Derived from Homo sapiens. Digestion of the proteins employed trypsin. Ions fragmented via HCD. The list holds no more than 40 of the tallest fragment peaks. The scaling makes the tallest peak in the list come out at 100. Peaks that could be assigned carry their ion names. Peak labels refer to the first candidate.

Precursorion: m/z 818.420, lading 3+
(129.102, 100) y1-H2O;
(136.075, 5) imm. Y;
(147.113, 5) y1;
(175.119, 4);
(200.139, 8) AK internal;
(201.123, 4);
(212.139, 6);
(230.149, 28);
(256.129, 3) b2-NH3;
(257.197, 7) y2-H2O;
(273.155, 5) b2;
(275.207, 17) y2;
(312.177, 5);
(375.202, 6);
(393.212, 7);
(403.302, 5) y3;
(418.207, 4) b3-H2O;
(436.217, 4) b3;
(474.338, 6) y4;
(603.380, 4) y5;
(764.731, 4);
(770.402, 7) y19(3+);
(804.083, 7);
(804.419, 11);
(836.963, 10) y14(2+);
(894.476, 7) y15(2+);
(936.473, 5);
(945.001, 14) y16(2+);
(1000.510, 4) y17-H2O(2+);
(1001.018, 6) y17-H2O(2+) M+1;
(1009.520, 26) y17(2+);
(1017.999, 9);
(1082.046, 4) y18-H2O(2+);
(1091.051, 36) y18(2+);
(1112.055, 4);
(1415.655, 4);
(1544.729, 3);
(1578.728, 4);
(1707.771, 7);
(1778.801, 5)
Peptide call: [Carbamyl]-TKYETDAIQRTEELEEAKKK
Estimated confidence: very strong, 98%
Formula: C104H173N29O39
Calculated mass: 2452.2445 Da